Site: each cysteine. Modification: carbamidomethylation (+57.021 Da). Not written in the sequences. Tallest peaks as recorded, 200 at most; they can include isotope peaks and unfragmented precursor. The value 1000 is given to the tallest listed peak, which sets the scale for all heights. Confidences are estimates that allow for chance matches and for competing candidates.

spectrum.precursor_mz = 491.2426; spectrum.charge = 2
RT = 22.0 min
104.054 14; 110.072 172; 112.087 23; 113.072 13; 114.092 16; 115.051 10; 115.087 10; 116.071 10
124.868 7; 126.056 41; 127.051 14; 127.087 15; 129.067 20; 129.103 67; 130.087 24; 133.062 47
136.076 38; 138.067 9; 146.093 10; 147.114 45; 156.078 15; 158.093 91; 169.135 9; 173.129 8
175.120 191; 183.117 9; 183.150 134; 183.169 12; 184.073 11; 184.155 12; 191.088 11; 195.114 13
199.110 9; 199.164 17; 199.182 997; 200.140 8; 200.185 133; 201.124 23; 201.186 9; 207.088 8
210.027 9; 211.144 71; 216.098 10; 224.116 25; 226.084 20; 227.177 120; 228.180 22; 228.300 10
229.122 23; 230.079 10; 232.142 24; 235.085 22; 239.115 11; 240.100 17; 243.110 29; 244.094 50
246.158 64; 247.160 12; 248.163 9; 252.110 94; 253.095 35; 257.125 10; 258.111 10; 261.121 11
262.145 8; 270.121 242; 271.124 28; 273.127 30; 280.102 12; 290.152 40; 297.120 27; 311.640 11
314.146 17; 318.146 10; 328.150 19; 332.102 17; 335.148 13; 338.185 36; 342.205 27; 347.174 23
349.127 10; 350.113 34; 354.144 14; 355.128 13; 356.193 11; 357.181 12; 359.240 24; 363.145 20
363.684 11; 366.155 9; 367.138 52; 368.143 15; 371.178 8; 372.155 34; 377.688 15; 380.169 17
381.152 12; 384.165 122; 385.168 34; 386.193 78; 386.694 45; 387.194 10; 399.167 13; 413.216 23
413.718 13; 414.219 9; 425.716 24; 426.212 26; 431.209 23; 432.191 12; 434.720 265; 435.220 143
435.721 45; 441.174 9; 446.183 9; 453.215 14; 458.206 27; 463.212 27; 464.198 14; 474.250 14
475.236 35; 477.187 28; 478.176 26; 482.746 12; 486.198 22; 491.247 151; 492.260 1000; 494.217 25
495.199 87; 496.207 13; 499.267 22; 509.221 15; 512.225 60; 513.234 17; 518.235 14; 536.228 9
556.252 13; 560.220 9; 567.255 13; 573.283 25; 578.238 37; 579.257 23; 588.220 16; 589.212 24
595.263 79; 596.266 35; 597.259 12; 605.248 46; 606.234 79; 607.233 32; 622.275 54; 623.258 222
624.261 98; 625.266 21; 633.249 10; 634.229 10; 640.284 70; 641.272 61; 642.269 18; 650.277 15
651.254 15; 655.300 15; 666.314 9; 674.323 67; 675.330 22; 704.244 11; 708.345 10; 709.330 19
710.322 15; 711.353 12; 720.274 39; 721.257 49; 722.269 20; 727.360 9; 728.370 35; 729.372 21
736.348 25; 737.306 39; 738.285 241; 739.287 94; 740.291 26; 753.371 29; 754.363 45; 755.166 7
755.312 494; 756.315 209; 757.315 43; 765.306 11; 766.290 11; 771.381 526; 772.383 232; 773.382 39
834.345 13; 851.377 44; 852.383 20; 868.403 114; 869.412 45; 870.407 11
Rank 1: LIDQQNHN
Assignment confidence: 99%
Modifications: none | Elemental formula: C40H64N14O15 | Theoretical neutral mass: 980.4676 Da | Intensity explained: 44% | Bonds covered: 7 of 7 | Observed mass: 980.471 Da | Order taken from the database: none
Marked peaks: 199.182 a(2) | 755.312 y(6) | 270.121 y(2) | 738.285 y(6)-NH3 | 623.258 y(5)-NH3 | 756.315 y(6) 13C | 110.072 imm H | 491.247 precursor^2+ | 200.185 a(2) 13C | 384.165 y(3) | 227.177 b(2) | 868.403 y(7) | 624.261 y(5)-NH3 13C | 252.110 y(2)-H2O | 739.287 y(6)-NH3 13C | 495.199 y(4)-NH3 | 640.284 y(5) | 512.225 y(4) | 367.138 y(3)-NH3 | 244.094 int. DQ | 133.062 y(1) | 869.412 y(7) 13C | 851.377 y(7)-NH3 | 757.315 y(6) 13C2 | 737.306 y(6)-H2O | 253.095 y(2)-NH3 | 385.168 y(3) 13C | 372.155 int. DQQ | 243.110 int. QN | 271.124 y(2) 13C | 342.205 b(3) | 740.291 y(6)-NH3 13C2 | 494.217 y(4)-H2O | 229.122 int. ID | 201.124 int. ID-CO | 486.198 int. DQQN | 228.180 b(2) 13C | 625.266 y(5)-NH3 13C2 | 852.383 y(7)-NH3 13C | 380.169 int. QNH | 368.143 y(3)-NH3 13C | 357.181 int. IDQ | 257.125 int. QQ | 115.051 y(1)-H2O | 216.098 int. DQ-CO | 366.155 y(3)-H2O

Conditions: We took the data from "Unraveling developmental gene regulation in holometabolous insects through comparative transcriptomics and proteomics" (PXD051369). The biological material was derived from Bombyx mori. Sample conditions: material: whole animal; time: egg, freshly laid (white); stage: egg. The digest was prepared with trypsin. How were the spectra acquired? On Orbitrap Exploris 480, using HCD.